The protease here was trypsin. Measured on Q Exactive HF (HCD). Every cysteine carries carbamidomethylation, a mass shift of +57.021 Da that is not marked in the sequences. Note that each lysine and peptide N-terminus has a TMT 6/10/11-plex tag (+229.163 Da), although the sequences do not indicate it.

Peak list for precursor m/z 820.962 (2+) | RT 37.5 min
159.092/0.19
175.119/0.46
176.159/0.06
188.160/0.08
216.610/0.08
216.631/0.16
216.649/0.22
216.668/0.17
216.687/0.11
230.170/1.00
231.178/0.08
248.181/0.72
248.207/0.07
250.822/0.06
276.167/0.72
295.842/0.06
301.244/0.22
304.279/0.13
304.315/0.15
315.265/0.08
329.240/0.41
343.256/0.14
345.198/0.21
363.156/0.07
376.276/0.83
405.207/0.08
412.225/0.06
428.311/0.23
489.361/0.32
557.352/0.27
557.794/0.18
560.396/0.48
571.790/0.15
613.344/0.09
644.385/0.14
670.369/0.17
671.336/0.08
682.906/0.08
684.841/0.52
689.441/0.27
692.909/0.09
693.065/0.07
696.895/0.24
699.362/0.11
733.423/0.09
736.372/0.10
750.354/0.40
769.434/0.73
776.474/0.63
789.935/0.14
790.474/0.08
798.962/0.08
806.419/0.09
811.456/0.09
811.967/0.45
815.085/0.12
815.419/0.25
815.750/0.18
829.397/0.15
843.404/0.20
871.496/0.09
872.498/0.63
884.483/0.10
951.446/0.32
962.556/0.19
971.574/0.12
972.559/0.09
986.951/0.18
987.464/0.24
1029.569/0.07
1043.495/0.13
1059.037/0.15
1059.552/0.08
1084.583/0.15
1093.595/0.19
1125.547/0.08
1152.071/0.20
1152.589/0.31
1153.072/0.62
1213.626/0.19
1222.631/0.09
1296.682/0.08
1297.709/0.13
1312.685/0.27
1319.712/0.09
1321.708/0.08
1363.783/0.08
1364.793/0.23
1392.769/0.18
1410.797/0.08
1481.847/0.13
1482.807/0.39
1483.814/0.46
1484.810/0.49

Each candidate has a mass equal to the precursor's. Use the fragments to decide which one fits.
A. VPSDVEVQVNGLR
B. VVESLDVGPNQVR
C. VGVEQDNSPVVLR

B: VVESLDVGPNQVR. Matches (b and y ions) = 4 for A, 13 for B and 3 for C.

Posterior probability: 0.99
Peak labels: 230.170 [cleaved tag], 769.434 [y7], 872.498 [b6], 175.119 [y1], 811.967 [precursor-H2O²⁺], 329.240 [b1], 557.352 [b3], 1312.685 [y12], 428.311 [b2], 301.244 [a1], 1213.626 [y11], 670.369 [y6], 1084.583 [y10], 644.385 [b4], 971.574 [b7], 613.344 [y5]